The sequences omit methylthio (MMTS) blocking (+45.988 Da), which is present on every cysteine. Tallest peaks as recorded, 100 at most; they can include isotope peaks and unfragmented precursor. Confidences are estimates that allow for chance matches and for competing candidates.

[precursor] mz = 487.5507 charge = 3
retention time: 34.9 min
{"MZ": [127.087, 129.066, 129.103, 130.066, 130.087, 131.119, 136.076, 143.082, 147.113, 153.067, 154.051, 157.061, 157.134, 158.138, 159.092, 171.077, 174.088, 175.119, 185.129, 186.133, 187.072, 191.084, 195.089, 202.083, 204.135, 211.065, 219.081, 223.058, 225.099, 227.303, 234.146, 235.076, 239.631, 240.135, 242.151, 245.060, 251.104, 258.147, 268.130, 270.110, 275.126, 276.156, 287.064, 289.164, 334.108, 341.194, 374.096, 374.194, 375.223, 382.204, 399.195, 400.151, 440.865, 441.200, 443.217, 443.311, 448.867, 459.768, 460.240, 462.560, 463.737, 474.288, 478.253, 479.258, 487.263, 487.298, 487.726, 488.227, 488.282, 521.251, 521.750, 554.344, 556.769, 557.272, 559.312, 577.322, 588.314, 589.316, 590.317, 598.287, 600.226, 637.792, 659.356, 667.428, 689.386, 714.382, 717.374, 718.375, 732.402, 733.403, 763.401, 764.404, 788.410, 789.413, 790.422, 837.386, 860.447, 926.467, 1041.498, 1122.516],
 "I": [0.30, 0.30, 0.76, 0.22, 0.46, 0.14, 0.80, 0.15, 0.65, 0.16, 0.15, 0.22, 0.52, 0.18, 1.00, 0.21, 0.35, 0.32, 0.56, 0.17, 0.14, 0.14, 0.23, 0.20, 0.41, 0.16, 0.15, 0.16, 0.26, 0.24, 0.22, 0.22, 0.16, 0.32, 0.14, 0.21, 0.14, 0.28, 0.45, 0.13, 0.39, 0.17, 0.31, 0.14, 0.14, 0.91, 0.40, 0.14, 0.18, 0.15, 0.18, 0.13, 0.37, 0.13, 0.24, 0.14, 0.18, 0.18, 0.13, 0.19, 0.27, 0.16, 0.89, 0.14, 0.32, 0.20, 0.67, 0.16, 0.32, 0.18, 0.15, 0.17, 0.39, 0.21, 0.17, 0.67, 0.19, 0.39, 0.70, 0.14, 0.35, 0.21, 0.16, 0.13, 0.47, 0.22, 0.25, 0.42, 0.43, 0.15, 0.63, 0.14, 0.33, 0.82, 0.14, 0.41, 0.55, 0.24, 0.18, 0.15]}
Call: NSM(+15.99)ADYWVHHGK
Probability: 0.99
Close rivals: none found
Monoisotopic mass: 1459.6303 Da
Stretches of unproven order: N1-S2
Matched peaks:
m/z 129.103: y1-H2O
m/z 130.087: y1-NH3
m/z 136.076: immonium Y
m/z 147.113: y1
m/z 159.092: immonium W
m/z 174.088: a2
m/z 202.083: b2
m/z 204.135: y2
m/z 239.631: y4^2+
m/z 289.164: y5^2+
m/z 334.108: int(M(+15.99)AD)
m/z 341.194: y3
m/z 374.194: int(VHH)
m/z 382.204: y6^2+
m/z 460.240: y4-H2O
m/z 463.737: y7^2+
m/z 478.253: y4
m/z 479.258: y4 iso1
m/z 521.251: y8^2+
m/z 521.750: y8^2+ iso1
m/z 556.769: y9^2+
m/z 557.272: y9^2+ iso1
m/z 577.322: y5
m/z 763.401: y6
m/z 764.404: y6 iso1
m/z 926.467: y7
m/z 1041.498: y8

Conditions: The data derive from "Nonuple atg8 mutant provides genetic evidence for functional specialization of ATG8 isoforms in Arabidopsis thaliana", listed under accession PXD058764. The sample was obtained from Arabidopsis thaliana. Proteins were subjected to digestion with trypsin. For these measurements the instrument was Orbitrap Exploris 480 and fragmentation was done by HCD.